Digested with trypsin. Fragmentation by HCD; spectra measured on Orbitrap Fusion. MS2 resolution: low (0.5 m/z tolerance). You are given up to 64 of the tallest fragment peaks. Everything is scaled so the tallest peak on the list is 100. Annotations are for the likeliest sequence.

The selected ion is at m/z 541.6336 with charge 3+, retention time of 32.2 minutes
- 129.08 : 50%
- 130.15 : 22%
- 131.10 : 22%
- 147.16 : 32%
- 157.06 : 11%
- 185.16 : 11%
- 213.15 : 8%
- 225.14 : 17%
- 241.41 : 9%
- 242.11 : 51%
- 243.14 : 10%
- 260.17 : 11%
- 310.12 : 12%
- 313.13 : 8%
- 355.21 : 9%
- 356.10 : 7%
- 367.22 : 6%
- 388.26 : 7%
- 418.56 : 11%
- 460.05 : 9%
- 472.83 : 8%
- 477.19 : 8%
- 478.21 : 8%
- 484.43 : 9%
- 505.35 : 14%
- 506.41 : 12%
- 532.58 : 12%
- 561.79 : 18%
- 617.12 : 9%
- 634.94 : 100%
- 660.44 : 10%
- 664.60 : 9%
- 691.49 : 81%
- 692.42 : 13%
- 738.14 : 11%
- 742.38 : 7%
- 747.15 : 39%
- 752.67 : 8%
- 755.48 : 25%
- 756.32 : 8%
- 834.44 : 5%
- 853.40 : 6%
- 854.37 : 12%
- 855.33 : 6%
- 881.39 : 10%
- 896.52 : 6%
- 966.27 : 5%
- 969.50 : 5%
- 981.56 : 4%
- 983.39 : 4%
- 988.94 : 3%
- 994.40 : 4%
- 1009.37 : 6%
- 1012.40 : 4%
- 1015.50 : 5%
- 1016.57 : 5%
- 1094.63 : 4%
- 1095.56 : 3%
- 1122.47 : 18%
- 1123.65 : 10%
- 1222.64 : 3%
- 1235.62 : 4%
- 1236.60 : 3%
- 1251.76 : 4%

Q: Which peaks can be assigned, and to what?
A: 129.08 -> y1-H2O | 147.16 -> y1 | 225.14 -> b2-NH3 | 242.11 -> b2 | 260.17 -> y2 | 355.21 -> b3 | 388.26 -> y3 | 460.05 -> y8^2 | 561.79 -> b10^2 | 634.94 -> y11^2 | 660.44 -> y6 | 691.49 -> y12^2 | 755.48 -> y13^2 | 834.44 -> b7 | 1015.50 -> y9 | 1235.62 -> b11 | 1236.60 -> b11 iso1

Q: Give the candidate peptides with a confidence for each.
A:
1. IQIPRPEEASNQIK - near certain